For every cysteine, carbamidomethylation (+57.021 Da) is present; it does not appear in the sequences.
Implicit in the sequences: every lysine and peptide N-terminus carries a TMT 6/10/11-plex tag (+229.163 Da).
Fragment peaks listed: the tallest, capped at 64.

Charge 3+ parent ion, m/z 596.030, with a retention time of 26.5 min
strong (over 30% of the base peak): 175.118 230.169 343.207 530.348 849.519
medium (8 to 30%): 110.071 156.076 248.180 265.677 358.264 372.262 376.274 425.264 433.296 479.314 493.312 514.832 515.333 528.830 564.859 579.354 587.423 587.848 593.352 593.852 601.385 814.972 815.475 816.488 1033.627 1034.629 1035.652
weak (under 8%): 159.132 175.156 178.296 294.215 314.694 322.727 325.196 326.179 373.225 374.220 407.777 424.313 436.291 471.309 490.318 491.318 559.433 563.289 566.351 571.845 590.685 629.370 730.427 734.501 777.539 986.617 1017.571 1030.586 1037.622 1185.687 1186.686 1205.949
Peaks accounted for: 376.274 is y1 | 433.296 is y2 | 530.348 is y3 | 265.677 is y3^2 | 601.385 is y4 | 730.427 is y5 | 587.423 is b1 | 294.215 is b1^2 | 322.727 is b2^2 | 372.262 is b3^2 | 407.777 is b4^2 | 436.291 is b5^2 | 493.312 is b6^2 | 528.830 is b7^2 | 1185.687 is b8 | 593.352 is b8^2 | 358.264 is y1-H2O | 559.433 is a1 | 230.169 is whole tag | 593.852 is b8^2 13C | 1186.686 is b8 13C
Rank 1: KGVAGNAEAPGK
Conf.: 99%
Mods: only the fixed ones
Chemical formula: C70[13C]12H139N18[15N]3O22
Calculated monoisotopic mass: 1785.0717 Da
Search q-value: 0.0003
Neutral mass: 1785.068 Da
Cleavage: one end was not made by the enzyme

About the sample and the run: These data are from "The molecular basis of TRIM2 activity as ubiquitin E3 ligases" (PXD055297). Species listed for the study: Homo sapiens and Mus musculus. The sample: method: TMT isobaric labelling, high pH reversed-phase fractionation, nanoLC-MS/MS DDA; fraction: fraction 3. Cleaved with trypsin. Fragmentation technique: HCD.